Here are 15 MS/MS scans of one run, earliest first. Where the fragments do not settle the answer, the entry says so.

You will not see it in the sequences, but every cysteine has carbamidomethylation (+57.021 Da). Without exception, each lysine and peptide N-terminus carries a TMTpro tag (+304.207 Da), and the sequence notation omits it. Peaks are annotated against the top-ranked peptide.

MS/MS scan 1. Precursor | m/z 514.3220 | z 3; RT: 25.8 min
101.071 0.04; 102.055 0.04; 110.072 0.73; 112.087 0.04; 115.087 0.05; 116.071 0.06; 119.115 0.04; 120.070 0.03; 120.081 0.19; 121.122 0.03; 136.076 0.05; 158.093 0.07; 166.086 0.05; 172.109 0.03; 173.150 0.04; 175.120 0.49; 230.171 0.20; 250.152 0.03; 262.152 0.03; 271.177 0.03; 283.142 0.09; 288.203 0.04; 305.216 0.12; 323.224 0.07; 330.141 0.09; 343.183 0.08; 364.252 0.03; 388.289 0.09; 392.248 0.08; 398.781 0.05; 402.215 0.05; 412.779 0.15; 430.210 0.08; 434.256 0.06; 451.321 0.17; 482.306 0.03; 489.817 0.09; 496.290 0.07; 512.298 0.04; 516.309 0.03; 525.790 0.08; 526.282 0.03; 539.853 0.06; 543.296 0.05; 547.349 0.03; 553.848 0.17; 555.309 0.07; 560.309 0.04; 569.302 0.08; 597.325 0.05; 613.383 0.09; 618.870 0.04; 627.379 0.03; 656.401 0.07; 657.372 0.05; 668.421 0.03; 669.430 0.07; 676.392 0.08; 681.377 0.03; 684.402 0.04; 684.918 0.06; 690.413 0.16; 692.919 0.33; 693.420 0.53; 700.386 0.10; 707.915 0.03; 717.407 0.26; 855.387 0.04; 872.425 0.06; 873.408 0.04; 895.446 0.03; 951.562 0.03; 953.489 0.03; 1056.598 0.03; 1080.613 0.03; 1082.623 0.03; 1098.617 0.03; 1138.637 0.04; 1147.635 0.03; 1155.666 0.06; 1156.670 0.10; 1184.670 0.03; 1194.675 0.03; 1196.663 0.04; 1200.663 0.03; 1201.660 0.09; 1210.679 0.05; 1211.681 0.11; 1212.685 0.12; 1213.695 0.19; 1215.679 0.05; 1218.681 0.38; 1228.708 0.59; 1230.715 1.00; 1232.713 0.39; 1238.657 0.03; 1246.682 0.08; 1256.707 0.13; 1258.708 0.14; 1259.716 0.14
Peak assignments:
mz,ion
175.120,y1
288.203,y2
717.407,y6
392.248,b1
412.779,b2++
489.817,b4++
553.848,b5++
627.379,b6++
158.093,y1-NH3
271.177,y2-NH3
700.386,y6-NH3
618.870,b6-NH3++
364.252,a1
101.071,Imm-Q
112.087,Imm-R-NH3
120.081,Imm-F
305.216,intact tag
Peptide: SKPGQFIR (0.99)
Molecular formula: C58[13C]14H119N15[15N]4O17; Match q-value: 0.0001; Protein's organism: Mus musculus; Measured neutral mass: 1539.944 Da

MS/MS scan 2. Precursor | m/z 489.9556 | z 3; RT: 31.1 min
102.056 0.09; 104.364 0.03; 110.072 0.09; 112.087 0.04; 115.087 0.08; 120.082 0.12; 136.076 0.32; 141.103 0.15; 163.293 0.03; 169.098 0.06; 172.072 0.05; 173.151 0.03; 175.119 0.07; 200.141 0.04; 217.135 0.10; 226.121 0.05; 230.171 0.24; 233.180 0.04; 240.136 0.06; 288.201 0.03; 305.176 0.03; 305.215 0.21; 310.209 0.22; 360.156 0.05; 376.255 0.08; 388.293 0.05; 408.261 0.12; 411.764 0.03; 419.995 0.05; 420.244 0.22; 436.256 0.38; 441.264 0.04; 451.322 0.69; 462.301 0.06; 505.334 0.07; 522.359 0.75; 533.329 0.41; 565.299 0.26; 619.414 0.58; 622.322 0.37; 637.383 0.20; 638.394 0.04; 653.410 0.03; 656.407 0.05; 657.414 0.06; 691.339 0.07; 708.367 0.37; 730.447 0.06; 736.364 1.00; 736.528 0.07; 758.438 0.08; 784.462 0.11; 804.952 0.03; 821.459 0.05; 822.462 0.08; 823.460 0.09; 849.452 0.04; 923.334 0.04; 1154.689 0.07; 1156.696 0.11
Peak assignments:
mz,ion
451.322,y1
522.359,y2
619.414,y3
310.209,y3++
436.256,b1
565.299,b2
622.322,b3
736.364,b4
849.452,b5
505.334,y2-NH3
408.261,a1
708.367,a4
821.459,a5
141.103,internal PA-CO
169.098,internal PA
172.072,internal GN
102.056,Imm-E
305.215,intact tag
Peptide: MEGNLPAK (0.99)
Molecular formula: C52[13C]14H112N12[15N]4O18S; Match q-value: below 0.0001; Protein's organism: Mus musculus; Measured neutral mass: 1466.845 Da

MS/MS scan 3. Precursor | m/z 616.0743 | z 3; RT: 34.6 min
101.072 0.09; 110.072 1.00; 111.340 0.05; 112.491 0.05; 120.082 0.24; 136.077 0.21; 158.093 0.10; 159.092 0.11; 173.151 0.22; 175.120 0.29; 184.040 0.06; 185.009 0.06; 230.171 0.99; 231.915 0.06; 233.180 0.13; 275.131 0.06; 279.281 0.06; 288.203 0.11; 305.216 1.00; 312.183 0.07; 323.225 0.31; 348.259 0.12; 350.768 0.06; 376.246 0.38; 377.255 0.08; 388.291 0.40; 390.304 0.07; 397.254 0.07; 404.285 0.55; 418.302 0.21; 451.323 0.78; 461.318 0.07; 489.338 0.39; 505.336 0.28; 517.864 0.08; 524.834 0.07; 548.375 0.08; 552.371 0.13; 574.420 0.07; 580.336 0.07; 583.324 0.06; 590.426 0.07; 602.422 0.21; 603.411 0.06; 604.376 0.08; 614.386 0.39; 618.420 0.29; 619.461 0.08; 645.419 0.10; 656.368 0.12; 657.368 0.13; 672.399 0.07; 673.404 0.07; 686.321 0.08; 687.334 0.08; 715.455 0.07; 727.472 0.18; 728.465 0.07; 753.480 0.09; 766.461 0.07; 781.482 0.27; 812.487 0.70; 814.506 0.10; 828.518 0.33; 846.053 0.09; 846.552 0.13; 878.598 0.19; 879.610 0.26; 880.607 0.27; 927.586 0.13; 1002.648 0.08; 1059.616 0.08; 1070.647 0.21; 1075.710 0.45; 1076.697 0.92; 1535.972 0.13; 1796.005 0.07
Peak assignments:
mz,ion
451.323,y1
552.371,y2
812.487,y4
489.338,b2
602.422,b3
517.864,b4++
614.386,y5-NH3++
727.472,y7-NH3++
348.259,a1
574.420,a3
136.077,Imm-Y
305.216,intact tag
Peptide: ALLKPYTK (0.99)
Molecular formula: C69[13C]21H151N13[15N]6O20; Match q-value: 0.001; Protein's organism: Mus musculus; Measured neutral mass: 1845.201 Da

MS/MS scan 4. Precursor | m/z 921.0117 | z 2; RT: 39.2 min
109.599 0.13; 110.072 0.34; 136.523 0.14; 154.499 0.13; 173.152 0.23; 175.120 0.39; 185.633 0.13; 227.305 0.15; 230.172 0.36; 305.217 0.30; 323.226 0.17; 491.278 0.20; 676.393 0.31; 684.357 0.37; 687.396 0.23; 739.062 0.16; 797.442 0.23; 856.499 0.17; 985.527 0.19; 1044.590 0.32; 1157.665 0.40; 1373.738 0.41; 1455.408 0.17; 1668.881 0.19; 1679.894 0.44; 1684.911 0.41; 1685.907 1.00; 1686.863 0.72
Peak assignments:
mz,ion
175.120,y1
856.499,y7
1044.590,y9
1157.665,y10
1373.738,y12
684.357,b3
797.442,b4
985.527,b6
305.217,intact tag
Peptide: YSELSTAQQQLIR (0.90)
Molecular formula: C74[13C]7H134N20[15N]2O26; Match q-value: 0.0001; Protein's organism: Mus musculus; Measured neutral mass: 1840.009 Da

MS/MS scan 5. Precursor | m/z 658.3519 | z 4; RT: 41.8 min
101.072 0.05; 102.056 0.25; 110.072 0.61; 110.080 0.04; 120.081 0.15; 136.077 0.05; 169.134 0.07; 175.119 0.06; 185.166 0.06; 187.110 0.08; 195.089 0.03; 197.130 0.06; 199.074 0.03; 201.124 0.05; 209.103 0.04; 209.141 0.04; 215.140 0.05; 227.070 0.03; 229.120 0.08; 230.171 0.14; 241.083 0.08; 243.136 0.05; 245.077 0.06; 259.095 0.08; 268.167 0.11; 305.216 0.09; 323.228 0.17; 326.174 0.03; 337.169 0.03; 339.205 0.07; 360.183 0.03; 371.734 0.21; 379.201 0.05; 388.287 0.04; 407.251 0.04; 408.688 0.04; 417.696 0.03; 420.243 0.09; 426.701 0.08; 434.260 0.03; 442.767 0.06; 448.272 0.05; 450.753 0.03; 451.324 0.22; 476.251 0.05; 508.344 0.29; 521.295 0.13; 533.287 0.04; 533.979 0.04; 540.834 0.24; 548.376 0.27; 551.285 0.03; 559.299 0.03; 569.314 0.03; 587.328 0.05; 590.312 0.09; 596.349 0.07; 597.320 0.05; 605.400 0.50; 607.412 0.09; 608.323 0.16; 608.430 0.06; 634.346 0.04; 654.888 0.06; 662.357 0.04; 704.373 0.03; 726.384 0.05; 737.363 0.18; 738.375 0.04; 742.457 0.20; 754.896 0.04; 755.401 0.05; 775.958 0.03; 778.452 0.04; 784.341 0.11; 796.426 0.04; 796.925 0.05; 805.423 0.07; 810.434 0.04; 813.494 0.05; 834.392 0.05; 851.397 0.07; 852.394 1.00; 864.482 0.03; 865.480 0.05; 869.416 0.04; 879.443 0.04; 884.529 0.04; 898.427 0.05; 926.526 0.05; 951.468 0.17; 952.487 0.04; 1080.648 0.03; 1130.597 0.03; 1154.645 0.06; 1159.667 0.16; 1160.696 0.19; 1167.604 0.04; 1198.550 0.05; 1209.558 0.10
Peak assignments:
mz,ion
451.324,y1
548.376,y2
605.400,y3
742.457,y4
371.734,y4++
813.494,y5
407.251,y5++
884.529,y6
442.767,y6++
1080.648,y8
540.834,y8++
654.888,y10++
775.958,y12++
420.243,b1
521.295,b2
608.323,b3
737.363,b4
852.394,b5
951.468,b6
1209.558,b8
434.260,y6-NH3++
596.349,y9-H2O++
590.312,b3-H2O
834.392,b5-H2O
169.134,internal PV-CO
195.089,internal HG
197.130,internal PV
201.124,internal VE-CO
209.103,internal AH
215.140,internal EL-CO
227.070,internal ED-H2O
229.120,internal VE
241.083,internal EE-H2O
243.136,internal EL
245.077,internal ED
259.095,internal EE
268.167,internal PVA
326.174,internal VEP
339.205,internal PVAA
533.287,internal PVAAHG
102.056,Imm-E
110.072,Imm-H
305.216,intact tag
Peptide: DTSEDVEELVEPVAAHGPK (0.99)
Molecular formula: C102[13C]14H186N24[15N]4O40; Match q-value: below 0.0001; Measured neutral mass: 2629.378 Da

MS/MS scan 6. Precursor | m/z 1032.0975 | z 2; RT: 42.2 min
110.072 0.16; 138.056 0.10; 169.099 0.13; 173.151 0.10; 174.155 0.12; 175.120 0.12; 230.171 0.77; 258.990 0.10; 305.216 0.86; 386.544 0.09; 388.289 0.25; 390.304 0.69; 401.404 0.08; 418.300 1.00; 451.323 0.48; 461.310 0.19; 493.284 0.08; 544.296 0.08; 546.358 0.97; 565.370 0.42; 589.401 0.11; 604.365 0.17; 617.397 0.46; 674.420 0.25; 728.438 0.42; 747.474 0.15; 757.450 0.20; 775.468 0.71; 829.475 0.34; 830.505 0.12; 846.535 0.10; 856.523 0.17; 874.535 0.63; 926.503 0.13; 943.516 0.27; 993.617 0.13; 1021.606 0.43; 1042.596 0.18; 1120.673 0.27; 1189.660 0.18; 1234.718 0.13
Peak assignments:
mz,ion
451.323,y1
565.370,y2
728.438,y3
829.475,y4
943.516,y5
1042.596,y6
1189.660,y7
418.300,b1
546.358,b2
617.397,b3
674.420,b4
775.468,b5
874.535,b6
1021.606,b7
1120.673,b8
1234.718,b9
926.503,y5-NH3
757.450,b5-H2O
856.523,b6-H2O
390.304,a1
589.401,a3
747.474,a5
846.535,a6
993.617,a7
305.216,intact tag
Peptide: LQAGTVFVNTYNK (0.99)
Molecular formula: C82[13C]14H153N19[15N]4O26; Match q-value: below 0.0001; Protein's organism: Mus musculus; Measured neutral mass: 2062.180 Da

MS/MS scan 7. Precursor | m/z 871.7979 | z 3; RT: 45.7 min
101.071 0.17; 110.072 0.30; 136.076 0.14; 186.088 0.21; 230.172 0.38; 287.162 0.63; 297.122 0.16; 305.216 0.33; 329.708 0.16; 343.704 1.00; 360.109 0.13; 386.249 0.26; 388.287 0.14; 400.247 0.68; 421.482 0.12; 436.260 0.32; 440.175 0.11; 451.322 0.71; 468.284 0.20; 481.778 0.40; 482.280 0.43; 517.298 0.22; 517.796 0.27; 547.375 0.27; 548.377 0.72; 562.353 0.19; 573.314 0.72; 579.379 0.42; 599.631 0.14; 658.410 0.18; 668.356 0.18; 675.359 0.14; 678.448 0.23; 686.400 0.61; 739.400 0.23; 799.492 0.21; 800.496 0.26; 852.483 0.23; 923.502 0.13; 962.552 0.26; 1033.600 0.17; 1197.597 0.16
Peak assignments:
mz,ion
451.322,y1
579.379,y2
678.448,y3
436.260,b1
573.314,b2
287.162,b2++
686.400,b3
343.704,b3++
799.492,b4
400.247,b4++
962.552,b5
481.778,b5++
1033.600,b6
517.298,b6++
562.353,y2-NH3
658.410,a3
186.088,internal QG
101.071,Imm-Q
110.072,Imm-H
136.076,Imm-Y
305.216,intact tag
482.280,b5++ isotope
517.796,b6++ isotope
Peptide: MHLLYAVQGQMDEDVQK (0.99)
Molecular formula: C102[13C]14H187N25[15N]4O34S2; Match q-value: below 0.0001; Protein's organism: Mus musculus; Measured neutral mass: 2612.372 Da

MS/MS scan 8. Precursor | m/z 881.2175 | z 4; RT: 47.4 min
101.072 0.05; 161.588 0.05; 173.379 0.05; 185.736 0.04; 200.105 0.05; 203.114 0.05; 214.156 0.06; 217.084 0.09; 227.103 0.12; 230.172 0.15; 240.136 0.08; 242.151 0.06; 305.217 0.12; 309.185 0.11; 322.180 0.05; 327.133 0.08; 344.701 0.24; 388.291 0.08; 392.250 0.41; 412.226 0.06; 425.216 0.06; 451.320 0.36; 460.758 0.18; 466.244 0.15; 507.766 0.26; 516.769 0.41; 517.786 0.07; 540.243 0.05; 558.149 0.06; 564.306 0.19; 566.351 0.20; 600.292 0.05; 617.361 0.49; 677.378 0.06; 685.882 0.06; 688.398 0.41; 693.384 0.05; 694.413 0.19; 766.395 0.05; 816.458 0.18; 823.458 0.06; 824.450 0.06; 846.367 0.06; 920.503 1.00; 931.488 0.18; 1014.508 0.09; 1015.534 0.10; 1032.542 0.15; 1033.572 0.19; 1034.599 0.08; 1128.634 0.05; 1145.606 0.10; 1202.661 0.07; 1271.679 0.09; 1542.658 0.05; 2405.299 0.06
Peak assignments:
mz,ion
451.320,y1
566.351,y2
694.413,y3
823.458,y4
412.226,y4++
920.503,y5
460.758,y5++
1033.572,y6
392.250,b1
617.361,b3
688.398,b4
816.458,b5
931.488,b6
1032.542,b7
1145.606,b8
1202.661,b9
677.378,y3-NH3
1014.508,b7-H2O
1271.679,b10-H2O
200.105,internal QA
214.156,internal IQ-CO
217.084,internal DT
227.103,internal PE
242.151,internal IQ
425.216,internal PQAQ
540.243,internal PQAQD
101.072,Imm-Q
305.217,intact tag
Peptide: SPQAQDTLGSLAGGQTGCTIQLLPEQDK (0.90)
Molecular formula: C137[13C]14H251N37[15N]4O52S; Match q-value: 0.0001; Protein's organism: Mus musculus; Measured neutral mass: 3520.841 Da

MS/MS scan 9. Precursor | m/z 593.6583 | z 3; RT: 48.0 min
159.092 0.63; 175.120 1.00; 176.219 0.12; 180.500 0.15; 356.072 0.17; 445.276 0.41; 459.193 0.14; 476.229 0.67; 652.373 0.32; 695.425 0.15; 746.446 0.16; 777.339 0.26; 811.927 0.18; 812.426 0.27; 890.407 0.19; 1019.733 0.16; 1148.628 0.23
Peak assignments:
mz,ion
175.120,y1
476.229,y3
777.339,y5
890.407,y6
445.276,b5++
652.373,b8++
459.193,y3-NH3
159.092,Imm-W
Peptide: RLSVEIWDWDR (0.90)
Molecular formula: C75[13C]7H124N20[15N]2O22; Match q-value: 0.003; Protein's organism: Mus musculus; Measured neutral mass: 1777.953 Da

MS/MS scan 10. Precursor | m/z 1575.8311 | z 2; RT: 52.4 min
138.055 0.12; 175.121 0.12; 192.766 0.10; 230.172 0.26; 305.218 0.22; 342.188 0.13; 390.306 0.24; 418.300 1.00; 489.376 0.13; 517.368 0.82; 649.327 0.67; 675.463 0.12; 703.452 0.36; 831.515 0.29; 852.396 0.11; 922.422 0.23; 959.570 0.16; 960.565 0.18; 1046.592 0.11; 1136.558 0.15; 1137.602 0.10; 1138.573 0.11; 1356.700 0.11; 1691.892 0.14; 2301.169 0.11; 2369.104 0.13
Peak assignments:
mz,ion
175.121,y1
649.327,y6
922.422,y9
1136.558,y11
418.300,b1
517.368,b2
703.452,b3
831.515,b4
959.570,b5
1046.592,b6
390.306,a1
489.376,a2
675.463,a3
342.188,internal PIM
305.218,intact tag
960.565,b5 isotope
Peptide: LVWQQSSQEAPIMVITLASDASSQTR (0.90)
Molecular formula: C130[13C]7H225N35[15N]2O45S; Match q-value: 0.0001; Protein's organism: Mus musculus; Measured neutral mass: 3149.648 Da

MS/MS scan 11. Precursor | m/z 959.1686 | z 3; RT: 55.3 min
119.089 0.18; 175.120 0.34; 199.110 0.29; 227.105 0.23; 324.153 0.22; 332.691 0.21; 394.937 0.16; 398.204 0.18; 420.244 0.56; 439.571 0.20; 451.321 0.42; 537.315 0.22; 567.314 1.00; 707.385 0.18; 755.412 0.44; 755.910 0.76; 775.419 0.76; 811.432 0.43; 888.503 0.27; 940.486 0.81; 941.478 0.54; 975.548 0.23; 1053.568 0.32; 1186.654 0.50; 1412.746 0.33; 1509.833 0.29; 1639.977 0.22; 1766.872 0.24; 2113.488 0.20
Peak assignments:
mz,ion
175.120,y1
975.548,y8
1186.654,y11
1412.746,y13
1509.833,y14
755.412,y14++
420.244,b1
567.314,b2
811.432,b4
940.486,b5
1053.568,b6
199.110,internal PE-CO
227.105,internal PE
755.910,y14++ isotope
Peptide: DFPFELSPEPPEGGPPGPWILHR (0.90)
Molecular formula: C130[13C]7H196N30[15N]2O36; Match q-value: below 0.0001; Protein's organism: Mus musculus; Measured neutral mass: 2874.484 Da

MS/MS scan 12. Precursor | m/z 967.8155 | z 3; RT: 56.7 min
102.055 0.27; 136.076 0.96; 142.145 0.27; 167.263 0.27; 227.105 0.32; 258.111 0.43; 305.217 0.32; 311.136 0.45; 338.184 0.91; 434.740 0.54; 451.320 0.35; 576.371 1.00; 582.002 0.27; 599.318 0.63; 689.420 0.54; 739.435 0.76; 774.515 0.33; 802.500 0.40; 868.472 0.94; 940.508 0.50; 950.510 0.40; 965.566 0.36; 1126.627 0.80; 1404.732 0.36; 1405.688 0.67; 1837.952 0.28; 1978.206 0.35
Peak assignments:
mz,ion
338.184,y2
576.371,b3
739.435,b4
868.472,b5
102.055,Imm-E
136.076,Imm-Y
305.217,intact tag
Peptide: SALYEAQEAVMPEIQEQINDYR (0.60)
Measured neutral mass: 2900.425 Da

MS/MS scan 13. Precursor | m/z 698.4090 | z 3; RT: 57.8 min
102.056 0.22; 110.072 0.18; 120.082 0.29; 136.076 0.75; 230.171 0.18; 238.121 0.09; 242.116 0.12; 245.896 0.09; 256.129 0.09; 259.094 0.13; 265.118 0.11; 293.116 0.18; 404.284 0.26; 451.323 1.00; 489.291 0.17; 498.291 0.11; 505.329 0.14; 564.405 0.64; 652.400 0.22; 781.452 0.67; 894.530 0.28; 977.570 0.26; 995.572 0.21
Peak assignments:
mz,ion
451.323,y1
564.405,y2
404.284,b1
505.329,b2
652.400,b3
781.452,b4
894.530,b5
995.572,b6
977.570,b6-H2O
259.094,internal EE
265.118,internal TY
293.116,internal YE
102.056,Imm-E
120.082,Imm-F
136.076,Imm-Y
Peptide: VTFELTYEELLK (0.99)
Molecular formula: C86[13C]14H159N15[15N]4O28; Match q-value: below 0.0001; Protein's organism: Mus musculus; Measured neutral mass: 2092.205 Da

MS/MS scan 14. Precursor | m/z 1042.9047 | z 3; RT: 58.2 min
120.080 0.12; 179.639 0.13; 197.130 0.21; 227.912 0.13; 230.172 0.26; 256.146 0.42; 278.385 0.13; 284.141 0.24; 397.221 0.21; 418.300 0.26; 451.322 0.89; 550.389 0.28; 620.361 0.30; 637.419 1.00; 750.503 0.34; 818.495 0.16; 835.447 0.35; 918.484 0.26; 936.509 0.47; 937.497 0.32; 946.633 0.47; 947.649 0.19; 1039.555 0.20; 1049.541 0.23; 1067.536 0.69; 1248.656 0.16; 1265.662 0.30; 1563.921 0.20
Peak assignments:
mz,ion
451.322,y1
550.389,y2
637.419,y3
750.503,y4
946.633,y6
418.300,b1
620.361,b3
835.447,b5
936.509,b6
1067.536,b7
918.484,b6-H2O
1049.541,b7-H2O
197.130,internal PV
256.146,internal PW-CO
284.141,internal PW
397.221,internal PWL
Peptide: LSDSQTMPTPWLAEMTSPVISVK (0.90)
Molecular formula: C127[13C]14H230N28[15N]4O42S2; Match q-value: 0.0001; Protein's organism: Mus musculus; Measured neutral mass: 3125.692 Da

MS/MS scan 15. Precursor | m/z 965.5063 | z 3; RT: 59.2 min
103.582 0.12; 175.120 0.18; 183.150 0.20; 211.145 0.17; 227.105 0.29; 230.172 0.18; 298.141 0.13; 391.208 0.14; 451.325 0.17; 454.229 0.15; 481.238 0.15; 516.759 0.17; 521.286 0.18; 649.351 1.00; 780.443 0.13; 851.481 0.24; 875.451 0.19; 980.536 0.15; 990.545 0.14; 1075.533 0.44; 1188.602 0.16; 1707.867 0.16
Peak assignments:
mz,ion
175.120,y1
780.443,y6
851.481,y7
980.536,y8
521.286,b2
649.351,b3
875.451,b5
1075.533,b7
1188.602,b8
183.150,internal IP-CO
211.145,internal IP
227.105,internal PE
298.141,internal PEA
454.229,internal PLQD
Peptide: ESQPEAEIPLQDTTAEAFTMLLR (0.90)
Molecular formula: C120[13C]7H205N29[15N]2O43S; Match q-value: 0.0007; Protein's organism: Mus musculus; Measured neutral mass: 2893.497 Da

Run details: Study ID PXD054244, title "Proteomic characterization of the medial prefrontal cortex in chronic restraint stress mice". This sample is of Mus musculus origin. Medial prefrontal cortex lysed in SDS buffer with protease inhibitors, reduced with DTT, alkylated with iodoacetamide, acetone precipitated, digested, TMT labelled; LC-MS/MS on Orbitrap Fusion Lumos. Sample details: material: medial prefrontal cortex. For digestion, trypsin was used. The instrument used was Orbitrap Fusion Lumos.